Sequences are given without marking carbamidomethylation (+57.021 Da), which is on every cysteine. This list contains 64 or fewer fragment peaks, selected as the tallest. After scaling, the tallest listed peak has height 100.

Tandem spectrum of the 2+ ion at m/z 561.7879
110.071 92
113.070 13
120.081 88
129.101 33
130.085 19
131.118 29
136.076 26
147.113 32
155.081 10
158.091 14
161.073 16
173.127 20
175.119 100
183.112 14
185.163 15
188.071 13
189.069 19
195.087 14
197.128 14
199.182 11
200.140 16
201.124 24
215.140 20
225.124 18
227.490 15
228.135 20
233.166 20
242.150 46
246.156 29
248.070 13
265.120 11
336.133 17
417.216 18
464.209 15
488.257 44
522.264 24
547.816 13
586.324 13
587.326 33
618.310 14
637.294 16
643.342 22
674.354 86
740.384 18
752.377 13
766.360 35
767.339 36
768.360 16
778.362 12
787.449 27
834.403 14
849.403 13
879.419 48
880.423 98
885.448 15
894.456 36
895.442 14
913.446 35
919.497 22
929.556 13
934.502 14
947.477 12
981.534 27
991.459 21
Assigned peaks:
imm(F): 120.081
y1-NH3: 158.091
a2: 161.073
y1: 175.119
b2: 189.069
int VAA: 242.150
b3: 336.133
y4: 417.216
y5: 488.257
y6: 587.326
y7: 674.354
y8: 787.449
b9: 834.403
y9: 934.502
Leading candidate: GMFLSVAAGNR
Confidence: secure
Modifications: none
Elemental formula: C48H79N15O14S
Calculated mass: 1121.5652 Da
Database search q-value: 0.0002
Taxon: Bos taurus
Measured neutral mass: 1121.561 Da
Stretches of unproven order: G1-M2, A8-G9

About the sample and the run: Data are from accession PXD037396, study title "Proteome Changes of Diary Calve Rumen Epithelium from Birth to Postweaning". This one is from Bos taurus. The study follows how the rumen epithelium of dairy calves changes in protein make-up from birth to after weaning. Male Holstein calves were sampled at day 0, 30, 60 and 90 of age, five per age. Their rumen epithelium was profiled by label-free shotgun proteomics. Conditions of this sample: strain: Holstein; material: rumen epithelium. Digestion protease: trypsin. Fragmentation was carried out by HCD, with Q Exactive HF as the instrument.